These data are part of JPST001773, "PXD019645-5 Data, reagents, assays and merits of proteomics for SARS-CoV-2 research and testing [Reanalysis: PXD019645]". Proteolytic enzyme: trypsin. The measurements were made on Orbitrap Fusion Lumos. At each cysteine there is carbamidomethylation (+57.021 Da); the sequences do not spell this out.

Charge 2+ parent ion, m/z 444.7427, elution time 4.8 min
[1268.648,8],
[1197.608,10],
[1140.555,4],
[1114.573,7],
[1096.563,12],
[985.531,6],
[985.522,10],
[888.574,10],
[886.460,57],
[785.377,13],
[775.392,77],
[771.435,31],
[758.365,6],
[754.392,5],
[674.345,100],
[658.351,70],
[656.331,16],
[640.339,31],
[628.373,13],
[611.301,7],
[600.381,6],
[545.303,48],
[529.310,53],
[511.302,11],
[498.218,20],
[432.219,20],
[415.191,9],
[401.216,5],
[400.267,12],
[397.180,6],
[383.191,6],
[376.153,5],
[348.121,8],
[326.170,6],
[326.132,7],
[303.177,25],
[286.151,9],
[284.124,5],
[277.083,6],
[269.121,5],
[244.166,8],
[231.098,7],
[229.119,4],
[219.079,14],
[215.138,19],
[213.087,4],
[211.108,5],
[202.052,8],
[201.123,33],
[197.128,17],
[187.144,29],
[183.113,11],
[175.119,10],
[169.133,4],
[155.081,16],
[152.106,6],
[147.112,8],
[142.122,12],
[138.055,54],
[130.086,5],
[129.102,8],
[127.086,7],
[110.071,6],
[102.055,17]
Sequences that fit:
1. LTELEQR	0.99
Precursor error: -0.4 ppm | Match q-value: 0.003 | Measured neutral mass: 887.471 Da | Order not shown by the fragments: none
Fragment annotation: 175.119 y(1) | 303.177 y(2) | 432.219 y(3) | 545.303 y(4) | 674.345 y(5) | 775.392 y(6) | 215.138 b(2) | 286.151 y(2)-NH3 | 415.191 y(3)-NH3 | 656.331 y(5)-H2O | 758.365 y(6)-NH3 | 197.128 b(2)-H2O | 326.170 b(3)-H2O | 187.144 a(2) | 102.055 E immonium